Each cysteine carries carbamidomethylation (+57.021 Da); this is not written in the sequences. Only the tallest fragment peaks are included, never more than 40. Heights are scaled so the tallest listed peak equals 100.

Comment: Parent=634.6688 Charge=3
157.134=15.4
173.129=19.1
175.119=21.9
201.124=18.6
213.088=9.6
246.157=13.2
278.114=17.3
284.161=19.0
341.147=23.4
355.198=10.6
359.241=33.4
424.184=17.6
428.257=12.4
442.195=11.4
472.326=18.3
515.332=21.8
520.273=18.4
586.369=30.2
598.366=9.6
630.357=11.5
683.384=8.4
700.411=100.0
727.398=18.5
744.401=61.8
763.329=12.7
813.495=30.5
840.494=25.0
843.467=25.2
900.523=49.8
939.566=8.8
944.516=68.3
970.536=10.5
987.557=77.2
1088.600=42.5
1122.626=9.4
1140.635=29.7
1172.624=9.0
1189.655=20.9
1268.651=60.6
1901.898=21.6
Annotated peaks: y1 +R = 175.119; y2 +A = 246.157; y3 +I = 359.241; y4 +I = 472.326; y5 +N = 586.369; y6 +N = 700.411; y7 +I = 813.495; y8 +S = 900.523; y9 +S = 987.557; y10 +T = 1088.600; y11 +T = 1189.655; b2 +IS = 201.124; y6-NH3 = 683.384; y9-NH3 = 970.536; y11-NH3 = 1172.624; b3-H2O = 284.161; b4-H2O = 355.198; a2 = 173.129; int PD = 213.088; int PDQ = 341.147; int PDQT = 442.195
Best candidate: ISTAPDQTTSSINNIIAR
How sure: confident, 99%
Other candidates: none
Modified residues: none
Precursor mass error: -0.4 ppm
Matched intensity: 55%
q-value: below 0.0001
Precursor neutral mass: 1900.985 Da
Residues the ladder does not order: I1-S2, T3-Q7
Further peaks fit a co-eluting peptide: AINYDGEPVTVNDQVIR/3 at m/z 634.99, with y4 = 515.332; y5 = 630.357; y6 = 744.401; b7 = 763.329; y7 = 843.467; y8 = 944.516; y10 = 1140.635

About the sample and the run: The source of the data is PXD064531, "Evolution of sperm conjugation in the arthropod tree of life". Sample details: organism: Cuerna striata; material: spermatostyles (pooled from several males); extract: SDS-PAGE gel slice, in-gel tryptic digest; fraction: gel slice 3. The proteins were cleaved with trypsin. For these measurements the instrument was Orbitrap Fusion Lumos.